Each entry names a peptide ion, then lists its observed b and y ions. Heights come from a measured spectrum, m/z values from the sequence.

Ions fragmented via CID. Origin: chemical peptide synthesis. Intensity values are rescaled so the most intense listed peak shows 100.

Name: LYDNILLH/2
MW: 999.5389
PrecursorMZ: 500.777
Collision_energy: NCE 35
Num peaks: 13
156.077 5 y1
269.161 7 y2
277.155 23 b2
382.245 25 y3
392.182 7 b3
444.235 5 y7++
495.329 3 y4
609.372 11 y5
619.309 8 b5
724.399 100 y6
732.393 3 b6
845.477 2 b7
887.462 10 y7

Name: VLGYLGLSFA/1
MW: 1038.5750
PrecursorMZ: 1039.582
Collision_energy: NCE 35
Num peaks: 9
433.245 11 b4
494.261 16 y5
546.329 8 b5
603.350 13 b6
607.345 31 y6
716.434 80 b7
803.466 32 b8
827.430 19 y8
950.535 100 b9

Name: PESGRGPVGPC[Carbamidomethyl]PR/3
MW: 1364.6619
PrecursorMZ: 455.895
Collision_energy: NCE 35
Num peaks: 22
175.119 2 y1
227.103 6 b2
264.132 1 b5++
265.131 2 y4++
272.172 2 y2
293.642 2 y5++
314.135 1 b3
341.169 7 b7++
343.176 3 y6++
390.704 7 b8++
419.214 2 b9++
420.213 2 y8++
432.202 3 y3
526.775 3 y10++
527.257 2 b5
529.255 5 y4
547.756 2 b11++
570.291 100 y11++
584.279 2 b6
586.277 6 y5
634.812 46 y12++
780.400 1 b8

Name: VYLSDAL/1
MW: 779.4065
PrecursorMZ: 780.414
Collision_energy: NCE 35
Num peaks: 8
263.139 8 b2
376.223 10 b3
405.198 8 y4
463.255 9 b4
518.282 32 y5
578.282 36 b5
649.319 100 b6
681.345 3 y6